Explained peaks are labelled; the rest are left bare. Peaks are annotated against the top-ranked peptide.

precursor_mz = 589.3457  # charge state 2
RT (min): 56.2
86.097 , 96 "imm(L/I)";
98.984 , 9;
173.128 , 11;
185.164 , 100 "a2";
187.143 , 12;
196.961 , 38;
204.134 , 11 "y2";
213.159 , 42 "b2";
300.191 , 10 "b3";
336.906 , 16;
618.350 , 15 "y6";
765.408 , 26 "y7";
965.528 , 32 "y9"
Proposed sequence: VLSLFTEAIGK [almost certain, 99%]
Chemical formula: C55H92N12O16
Calculated monoisotopic mass: 1176.6754 Da
Error: +1.2 ppm
Matched intensity: 79%
Backbone bonds with an ion: 5 of 10
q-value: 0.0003
Source protein: U3 small nucleolar RNA-associated protein 10 (UTP10, P42945)
Observed mass: 1176.677 Da

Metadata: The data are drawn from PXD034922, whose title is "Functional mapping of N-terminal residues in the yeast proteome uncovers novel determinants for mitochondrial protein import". Material from Saccharomyces cerevisiae was analysed. Sample conditions: strain: BY4741; material: cells; genotype: MAK3-protein A tagged; treatment: bait Mak3p (NatC); extract: IgG affinity purification of translating ribosomes (sel-TRAP). For digestion, trypsin was used. Setup: Q Exactive, HCD.